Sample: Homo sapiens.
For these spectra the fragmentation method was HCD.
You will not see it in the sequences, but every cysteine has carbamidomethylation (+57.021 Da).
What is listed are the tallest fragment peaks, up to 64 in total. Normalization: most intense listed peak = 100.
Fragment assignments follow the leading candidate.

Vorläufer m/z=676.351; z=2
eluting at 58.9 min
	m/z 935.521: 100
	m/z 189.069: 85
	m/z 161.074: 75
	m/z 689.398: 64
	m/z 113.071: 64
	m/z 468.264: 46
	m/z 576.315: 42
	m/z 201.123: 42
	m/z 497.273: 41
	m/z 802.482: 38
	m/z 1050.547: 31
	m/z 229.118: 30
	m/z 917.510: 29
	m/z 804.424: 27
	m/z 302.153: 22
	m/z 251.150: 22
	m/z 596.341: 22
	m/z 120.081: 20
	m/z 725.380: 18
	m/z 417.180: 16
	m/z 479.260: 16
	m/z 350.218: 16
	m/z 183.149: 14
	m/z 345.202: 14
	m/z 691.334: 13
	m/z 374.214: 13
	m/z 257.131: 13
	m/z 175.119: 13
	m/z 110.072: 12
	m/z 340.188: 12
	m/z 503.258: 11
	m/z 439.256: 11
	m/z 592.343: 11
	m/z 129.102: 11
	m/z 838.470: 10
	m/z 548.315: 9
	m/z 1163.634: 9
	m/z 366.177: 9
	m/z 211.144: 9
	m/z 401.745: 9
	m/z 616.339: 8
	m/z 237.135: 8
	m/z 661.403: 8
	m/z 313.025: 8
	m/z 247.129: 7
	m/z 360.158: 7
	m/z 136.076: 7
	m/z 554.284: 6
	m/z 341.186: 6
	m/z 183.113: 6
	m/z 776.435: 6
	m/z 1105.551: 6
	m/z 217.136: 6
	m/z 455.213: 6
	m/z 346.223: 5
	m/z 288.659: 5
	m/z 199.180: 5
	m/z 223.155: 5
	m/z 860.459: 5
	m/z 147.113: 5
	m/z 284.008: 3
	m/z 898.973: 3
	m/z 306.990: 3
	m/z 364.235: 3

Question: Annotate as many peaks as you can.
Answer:
247.129 y2
497.273 y4
596.341 y5
725.380 y6
838.470 y7
935.521 y8
468.264 y8++
1050.547 y9
1163.634 y10
189.069 b2
302.153 b3
417.180 b4
229.118 y2-H2O
479.260 y4-H2O
917.510 y8-H2O
161.074 a2
183.149 internal PL-CO
211.144 internal PL
223.155 internal HL-CO
237.135 internal VH
251.150 internal HL
340.188 internal PLE
350.218 internal VHL
360.158 internal MLD
364.235 internal HLL
366.177 internal EVH
439.256 internal LDPL
455.213 internal DPLE
576.315 internal PLEVH
689.398 internal PLEVHL
110.072 immonium H

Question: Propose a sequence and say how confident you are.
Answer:
* GMLDPLEVHLLD (99%)